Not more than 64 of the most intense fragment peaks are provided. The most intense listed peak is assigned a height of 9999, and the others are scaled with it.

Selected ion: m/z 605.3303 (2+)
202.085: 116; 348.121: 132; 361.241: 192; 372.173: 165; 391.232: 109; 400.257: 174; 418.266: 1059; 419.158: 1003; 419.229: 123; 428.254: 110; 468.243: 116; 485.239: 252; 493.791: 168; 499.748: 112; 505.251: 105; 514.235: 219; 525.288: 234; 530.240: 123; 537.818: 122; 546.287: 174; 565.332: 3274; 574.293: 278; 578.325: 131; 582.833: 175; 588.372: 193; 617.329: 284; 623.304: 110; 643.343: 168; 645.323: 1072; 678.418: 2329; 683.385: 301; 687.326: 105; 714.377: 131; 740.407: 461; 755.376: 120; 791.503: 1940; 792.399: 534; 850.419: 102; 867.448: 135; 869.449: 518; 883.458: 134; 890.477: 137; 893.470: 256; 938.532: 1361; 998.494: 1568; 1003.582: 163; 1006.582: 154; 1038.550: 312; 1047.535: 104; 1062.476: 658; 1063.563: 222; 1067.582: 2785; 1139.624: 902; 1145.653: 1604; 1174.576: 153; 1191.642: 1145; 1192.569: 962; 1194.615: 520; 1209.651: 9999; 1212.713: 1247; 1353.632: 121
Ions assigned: 361.241 -> y2, 418.266 -> y3, 565.332 -> y4, 678.418 -> y5, 791.503 -> y6, 938.532 -> y7, 1067.582 -> y8, 419.158 -> b4, 645.323 -> b6, 792.399 -> b7, 1063.563 -> b9, 400.257 -> y3-H2O, 1003.582 -> y8-CH4SO, 525.288 -> y8-H2O++, 468.243 -> b5-CH4SO, 514.235 -> b5-H2O, 617.329 -> a6, 1209.651 -> precursor, 348.121 -> internal AEM(ox), 419.229 -> internal FGK(hib)
Plausible peptides:
  AAEM(ox)LLFGK(hib)K, 0.85
Theoretical neutral mass: 1208.6475 Da; Precursor mass error: -1.2 ppm; Intensity explained: 65%; Bond coverage: 8 of 9; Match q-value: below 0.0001; Neutral mass: 1208.646 Da; Residues whose order the peaks leave open: none

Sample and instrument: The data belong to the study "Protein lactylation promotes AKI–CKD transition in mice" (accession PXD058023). The sample originates from Mus musculus. Digested with trypsin. These spectra were measured on timsTOF Pro. Fragment m/z values are singly charged equivalents where a charge could be assigned, and as recorded otherwise.